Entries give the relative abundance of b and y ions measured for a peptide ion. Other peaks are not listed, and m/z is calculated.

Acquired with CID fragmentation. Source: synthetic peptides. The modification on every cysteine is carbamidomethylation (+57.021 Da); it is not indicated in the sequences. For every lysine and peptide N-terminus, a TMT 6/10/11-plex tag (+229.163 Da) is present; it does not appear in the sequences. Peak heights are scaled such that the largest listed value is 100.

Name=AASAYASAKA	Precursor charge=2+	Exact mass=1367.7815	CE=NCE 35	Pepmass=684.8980
m/z,Intensität,Zuordnung
1068.589,23,y9
997.552,31,y8
922.483,10,b8
910.520,25,y7
851.446,15,b7
839.482,39,y6
764.414,24,b6
693.377,20,b5
640.374,100,b9++
605.382,42,y4
530.314,33,b4
518.350,12,y3
499.279,5,y8++
459.276,25,b3
455.763,2,y7++
447.313,20,y2
372.244,20,b2
301.207,26,b1

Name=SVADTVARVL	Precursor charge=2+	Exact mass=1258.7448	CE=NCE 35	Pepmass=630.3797
m/z,Intensität,Zuordnung
943.557,10,y9
873.488,10,b7
844.489,13,y8
802.451,15,b6
773.452,7,y7
703.382,15,b5
658.425,95,y6
602.335,100,b4
564.832,20,b9++
557.377,4,y5
515.298,71,b8++
487.308,9,b3
458.309,4,y4
416.271,9,b2
387.271,3,y3
317.202,10,b1
231.170,2,y2

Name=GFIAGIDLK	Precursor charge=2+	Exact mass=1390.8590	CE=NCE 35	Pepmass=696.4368
m/z,Intensität,Zuordnung
1105.682,5,y8
1016.598,8,b8
958.613,14,y7
903.514,96,b7
845.529,33,y6
788.487,15,b6
774.492,28,y5
717.471,5,y4
675.403,13,b5
618.381,27,b4
604.387,17,y3
547.344,30,b3
489.360,100,y2
434.260,23,b2
376.276,15,y1
287.192,5,b1